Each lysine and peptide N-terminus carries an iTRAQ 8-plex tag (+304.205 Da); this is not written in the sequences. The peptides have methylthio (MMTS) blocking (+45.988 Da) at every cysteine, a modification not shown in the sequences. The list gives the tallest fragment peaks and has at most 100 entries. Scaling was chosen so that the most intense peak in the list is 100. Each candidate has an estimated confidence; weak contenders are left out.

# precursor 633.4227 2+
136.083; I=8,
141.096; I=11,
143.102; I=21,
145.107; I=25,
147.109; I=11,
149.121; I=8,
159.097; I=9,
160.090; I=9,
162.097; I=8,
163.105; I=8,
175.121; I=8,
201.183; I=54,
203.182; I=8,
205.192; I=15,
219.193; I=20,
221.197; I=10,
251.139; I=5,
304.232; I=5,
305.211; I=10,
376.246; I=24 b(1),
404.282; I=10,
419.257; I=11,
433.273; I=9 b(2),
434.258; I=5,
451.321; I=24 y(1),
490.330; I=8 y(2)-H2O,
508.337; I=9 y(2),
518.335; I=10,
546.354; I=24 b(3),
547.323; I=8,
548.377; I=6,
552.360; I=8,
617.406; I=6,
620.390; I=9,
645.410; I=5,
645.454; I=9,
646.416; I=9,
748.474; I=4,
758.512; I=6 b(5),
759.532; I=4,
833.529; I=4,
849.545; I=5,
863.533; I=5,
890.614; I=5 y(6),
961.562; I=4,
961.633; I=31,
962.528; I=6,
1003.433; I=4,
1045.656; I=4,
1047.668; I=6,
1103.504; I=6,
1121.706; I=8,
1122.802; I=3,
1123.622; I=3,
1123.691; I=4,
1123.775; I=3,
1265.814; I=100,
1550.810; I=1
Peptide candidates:
1. AGLVIGK (probable, 90%)
Bonds covered: 5 of 6
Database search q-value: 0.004
Measured neutral mass: 1264.831 Da
Residues the ladder does not order: V4-I5

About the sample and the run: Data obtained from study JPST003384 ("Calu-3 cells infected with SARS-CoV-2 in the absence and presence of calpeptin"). The sample under study is from Homo sapiens. The sample: strain: Calu-3; material: cells. Cleavage enzyme: trypsin. Instrument of acquisition: TripleTOF 5600.